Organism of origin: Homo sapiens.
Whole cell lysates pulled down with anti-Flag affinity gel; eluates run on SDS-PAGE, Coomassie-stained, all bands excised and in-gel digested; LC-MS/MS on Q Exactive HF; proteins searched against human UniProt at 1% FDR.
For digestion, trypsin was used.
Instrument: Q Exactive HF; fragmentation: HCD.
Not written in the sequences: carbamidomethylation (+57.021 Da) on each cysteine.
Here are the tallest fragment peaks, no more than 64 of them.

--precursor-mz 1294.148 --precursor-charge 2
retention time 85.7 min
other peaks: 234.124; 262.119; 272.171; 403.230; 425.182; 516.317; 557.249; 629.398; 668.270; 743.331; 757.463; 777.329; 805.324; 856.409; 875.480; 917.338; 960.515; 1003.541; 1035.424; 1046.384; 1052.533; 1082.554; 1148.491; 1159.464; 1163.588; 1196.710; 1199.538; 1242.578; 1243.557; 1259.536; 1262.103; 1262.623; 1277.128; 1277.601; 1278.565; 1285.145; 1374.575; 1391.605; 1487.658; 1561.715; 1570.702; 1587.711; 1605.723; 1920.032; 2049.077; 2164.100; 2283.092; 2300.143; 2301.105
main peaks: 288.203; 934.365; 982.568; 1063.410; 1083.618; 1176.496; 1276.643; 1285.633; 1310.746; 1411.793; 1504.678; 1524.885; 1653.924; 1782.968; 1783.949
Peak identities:
ion	m/z
y2 +LR	288.203
y3 +D	403.230
y4 +I	516.317
y5 +L	629.398
y6 +Q	757.463
y8 +PQ	982.568
y9 +T	1083.618
y10 +L	1196.710
y11 +N	1310.746
y12 +T	1411.793
y13 +I	1524.885
y14 +E	1653.924
y15 +E	1782.968
y16 +H	1920.032
y16(2+)	960.515
y17 +E	2049.077
y19(2+) +YN	1163.588
b2 +NF	262.119
b3 +Y	425.182
b5 +NE	668.270
b6 +H	805.324
b7 +E	934.365
b8 +E	1063.410
b9 +I	1176.496
b11 +TN	1391.605
b12 +L	1504.678
b13 +T	1605.723
b7-17	917.338
b8-17	1046.384
b9-17	1159.464
b10-18	1259.536
b11-17	1374.575
b12-17	1487.658
b13-18	1587.711
b19-17	2283.092
a2	234.124
a6	777.329
a8	1035.424
parent-18(2+)	1285.145
parent-17(2+)	1285.633
Best match: NFYNEHEEITNLTPQQLIDLR (99%)
Mods: none | Formula: C114H175N31O38 | Explained intensity: 78% | Bond coverage: 17 of 20 | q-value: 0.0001 | Protein's organism: Homo sapiens | Residues the ladder does not order: N1-F2, P14-Q15, L20-R21